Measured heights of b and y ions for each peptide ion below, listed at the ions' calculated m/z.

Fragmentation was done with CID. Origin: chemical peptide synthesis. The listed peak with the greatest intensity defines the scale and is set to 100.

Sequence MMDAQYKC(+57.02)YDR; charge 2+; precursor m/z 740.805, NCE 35
263.09 5 b2
290.15 6 y2
371.17 1 y5 2+
378.12 21 b3
449.15 10 b4
452.70 6 y6 2+
453.21 17 y3
514.70 2 b8 2+
516.73 5 y7 2+
552.25 100 y8 2+
577.21 12 b5
596.24 6 b9 2+
609.76 66 y9 2+
613.24 76 y4
675.28 29 y10 2+
741.33 1 y5
868.37 3 b7
904.40 95 y6
1028.40 9 b8
1032.46 30 y7
1103.49 17 y8
1191.46 4 b9
1218.52 27 y9
1306.49 45 b10
1349.56 4 y10

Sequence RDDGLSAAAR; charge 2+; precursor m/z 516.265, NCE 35
175.12 22 y1
238.13 1 y5 2+
246.16 15 y2
272.14 32 b2
279.14 1 b5 2+
317.19 3 y3
323.19 2 y7 2+
358.17 2 b7 2+
380.70 3 y8 2+
387.16 79 b3
388.23 12 y4
438.21 3 y9 2+
444.18 6 b4
475.26 6 y5
557.27 4 b5
588.35 4 y6
644.30 5 b6
645.37 100 y7
715.34 11 b7
760.39 50 y8
786.37 24 b8
857.41 25 b9
875.42 11 y9

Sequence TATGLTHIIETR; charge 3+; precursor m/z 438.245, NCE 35
173.09 44 b2
175.12 1 y1
203.11 1 y3 2+
259.65 1 y4 2+
274.14 7 b3
276.17 20 y2
316.19 8 y5 2+
331.16 1 b4
341.68 1 b7 2+
384.72 3 y6 2+
398.22 1 b8 2+
405.21 18 y3
435.25 12 y7 2+
444.25 1 b5
491.79 16 y8 2+
518.29 24 y4
519.28 11 b10 2+
520.30 100 y9 2+
545.29 1 b6
606.34 17 y11 2+
631.38 12 y5
682.35 1 b7
768.44 1 y6
795.44 1 b8
869.48 1 y7
908.52 1 b9
1039.59 1 y9

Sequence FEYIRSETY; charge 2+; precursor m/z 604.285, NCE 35
182.08 7 y1
277.12 47 b2
283.13 20 y2
328.16 1 y5 2+
355.19 1 b5 2+
398.70 1 b6 2+
412.17 1 y3
440.18 20 b3
463.22 3 b7 2+
466.23 6 y7 2+
513.75 26 b8 2+
530.75 1 y8 2+
553.27 7 b4
655.30 30 y5
709.37 16 b5
768.39 27 y6
796.40 3 b6
925.44 33 b7
931.45 100 y7
1026.49 29 b8
1060.49 3 y8

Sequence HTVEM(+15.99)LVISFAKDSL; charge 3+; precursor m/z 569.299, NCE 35
219.13 3 y2
234.12 2 b4 2+
239.11 2 b2
267.15 10 y5 2+
307.63 6 b5 2+
334.16 2 y3
338.18 2 b3
340.68 5 y6 2+
364.18 17 b6 2+
384.20 11 y7 2+
413.71 100 b7 2+
440.74 45 y8 2+
462.26 25 y4
467.22 10 b4
470.25 82 b8 2+
490.28 31 y9 2+
513.77 71 b9 2+
533.29 73 y5
546.82 52 y10 2+
587.30 2 b10 2+
614.26 12 b5
620.34 5 y11 2+
622.82 13 b11 2+
680.36 39 y6
684.86 6 y12 2+
686.87 7 b12 2+
727.34 35 b6
734.39 5 y13 2+
744.38 26 b13 2+
767.39 43 y7
784.92 2 y14 2+
787.90 57 b14 2+
826.41 54 b7
880.48 39 y8
939.50 8 b8
979.55 2 y9
1026.53 2 b9
1092.63 1 y10
1173.60 1 b10
1239.67 1 y11
1244.63 1 b11

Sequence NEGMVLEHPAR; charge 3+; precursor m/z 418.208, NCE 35
172.11 1 y3 2+
175.12 2 y1
240.64 2 y4 2+
244.09 15 b2
246.16 1 y2
301.11 2 b3
305.16 3 y5 2+
343.21 4 y3
361.70 32 y6 2+
411.24 17 y7 2+
432.15 1 b4
476.76 6 y8 2+
480.27 2 y4
505.27 100 y9 2+
531.22 1 b5
539.75 1 b10 2+
569.79 8 y10 2+
609.31 2 y5
644.31 1 b6
722.39 2 y6
773.35 1 b7
821.46 1 y7

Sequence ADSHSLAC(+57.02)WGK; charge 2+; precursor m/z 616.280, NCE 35
187.07 2 b2
204.13 3 y2
274.10 1 b3
306.14 1 b6 2+
311.14 4 y5 2+
390.21 10 y3
411.16 7 b4
411.20 7 y7 2+
479.73 28 y8 2+
498.19 11 b5
514.72 14 b9 2+
523.25 100 y9 2+
543.23 15 b10 2+
550.24 17 y4
580.76 16 y10 2+
621.28 12 y5
682.32 10 b7
734.37 21 y6
821.40 43 y7
842.35 10 b8
958.46 5 y8
1028.43 7 b9
1045.49 2 y9
1085.45 17 b10
1160.52 1 y10

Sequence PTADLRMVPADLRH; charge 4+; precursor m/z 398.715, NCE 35
142.43 1 y3 3+
156.08 18 y1
199.11 5 b2
204.45 1 y5 3+
213.13 97 y3 2+
236.80 5 y6 3+
270.14 16 b3
306.17 1 y5 2+
312.18 10 y2
313.50 2 y8 3+
327.68 2 b6 2+
354.69 22 y6 2+
365.53 1 y9 3+
385.17 100 b4
393.20 1 b7 2+
403.23 5 y10 3+
404.23 4 y7 2+
425.26 15 y3
441.57 1 y11 3+
442.74 14 b8 2+
465.25 11 y12 3+
479.59 17 b13 3+
491.26 1 b9 2+
498.26 1 b5
498.93 12 y13 3+
526.78 23 b10 2+
540.29 25 y4
547.80 1 y9 2+
584.29 37 b11 2+
604.34 1 y10 2+
611.33 9 y5
640.84 1 b12 2+
654.36 1 b6
661.85 3 y11 2+
697.37 1 y12 2+
708.38 7 y6
785.40 2 b7
807.45 1 y7
884.47 10 b8
938.49 1 y8
1052.56 1 b10

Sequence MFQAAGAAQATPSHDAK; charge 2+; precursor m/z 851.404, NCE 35
279.12 2 b2
333.18 4 y3
407.17 10 b3
470.24 6 y4
477.74 1 y9 2+
478.21 8 b4
513.25 9 y10 2+
549.25 13 b5
557.27 4 y5
577.28 1 y12 2+
606.27 6 b6
612.80 4 y13 2+
648.32 6 y14 2+
654.32 100 y6
677.31 17 b7
685.32 1 b14 2+
712.35 16 y15 2+
742.83 1 b15 2+
748.34 19 b8
755.37 49 y7
778.35 4 b16 2+
785.88 8 y16 2+
826.41 42 y8
876.40 11 b9
947.44 22 b10
954.46 27 y9
1025.50 64 y10
1048.49 28 b11
1096.54 25 y11
1145.54 1 b12
1153.56 82 y12
1224.60 37 y13
1232.57 2 b13
1295.63 23 y14
1369.63 7 b14
1423.69 2 y15
1484.66 21 b15
1555.70 5 b16
1570.76 1 y16

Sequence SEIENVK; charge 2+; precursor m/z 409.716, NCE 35
147.11 1 y1
217.08 41 b2
245.14 1 y4 2+
246.18 1 y2
301.68 3 y5 2+
330.17 6 b3
360.22 3 y3
366.20 1 y6 2+
459.21 1 b4
489.27 20 y4
573.25 1 b5
602.35 100 y5
672.32 1 b6
731.39 1 y6

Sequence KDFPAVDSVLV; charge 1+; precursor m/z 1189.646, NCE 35
391.20 2 b3
417.27 1 y4
488.25 1 b4
532.30 1 y5
559.29 4 b5
631.37 1 y6
658.36 17 b6
702.40 1 y7
773.38 37 b7
799.46 10 y8
860.41 9 b8
946.52 15 y9
959.48 95 b9
1061.55 1 y10
1072.57 100 b10

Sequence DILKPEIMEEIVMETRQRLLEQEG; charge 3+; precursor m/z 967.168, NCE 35
284.18 1 b5 2+
333.14 1 y3
342.20 1 b3
405.24 1 b7 2+
462.18 1 y4
470.30 1 b4
535.28 1 b9 2+
567.35 1 b5
575.27 1 y5
615.33 1 y10 2+
656.35 1 b11 2+
688.35 1 y6
696.39 1 b6
745.38 1 y12 2+
771.40 1 b13 2+
794.91 1 y13 2+
809.48 1 b7
844.45 1 y7
851.45 1 y14 2+
886.45 1 b15 2+
915.97 1 y15 2+
940.52 1 b8
972.51 1 y8
980.49 1 y16 2+
1028.53 1 b17 2+
1046.01 3 y17 2+
1069.56 1 b9
1102.56 3 y18 2+
1106.58 1 b18 2+
1128.61 1 y9
1163.12 1 b19 2+
1167.08 2 y19 2+
1198.60 1 b10
1215.60 100 y20 2+
1219.66 1 b20 2+
1229.66 1 y10
1279.65 7 y21 2+
1284.18 1 b21 2+
1311.69 1 b11
1336.19 3 y22 2+
1358.70 1 y11
1392.74 1 y23 2+
1410.75 1 b12
1412.73 1 b23 2+
1489.74 1 y12
1541.80 1 b13
1588.81 1 y13
1670.84 1 b14
1701.90 1 y14
1830.94 1 y15

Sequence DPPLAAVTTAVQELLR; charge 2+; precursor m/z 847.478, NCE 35
288.20 17 y2
310.14 4 b3
401.29 6 y3
423.22 21 b4
494.26 23 b5
530.33 21 y4
565.30 40 b6
565.33 40 y10 2+
636.37 9 y12 2+
658.39 43 y5
664.37 87 b7
692.91 3 y13 2+
741.44 28 y14 2+
757.46 55 y6
765.41 40 b8
828.49 70 y7
866.46 26 b9
929.54 42 y8
937.50 36 b10
1030.59 100 y9
1036.57 34 b11
1129.66 33 y10
1164.63 15 b12
1200.69 35 y11
1271.73 26 y12
1293.67 12 b13
1384.82 4 y13
1406.75 15 b14
1481.87 15 y14
1519.84 16 b15

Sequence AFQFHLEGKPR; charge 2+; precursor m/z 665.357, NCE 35
219.11 5 b2
272.17 28 y2
316.15 1 b5 2+
347.17 17 b3
350.21 1 y6 2+
400.27 7 y3
418.74 19 y7 2+
437.22 1 b7 2+
457.29 68 y4
465.73 1 b8 2+
492.27 21 y8 2+
494.24 8 b4
529.77 1 b9 2+
556.30 28 y9 2+
578.30 1 b10 2+
586.33 70 y5
629.84 25 y10 2+
631.30 29 b5
699.41 84 y6
744.38 37 b6
836.47 100 y7
873.43 39 b7
930.45 8 b8
983.54 61 y8
1058.54 25 b9
1111.60 11 y9
1155.59 2 b10
1258.67 1 y10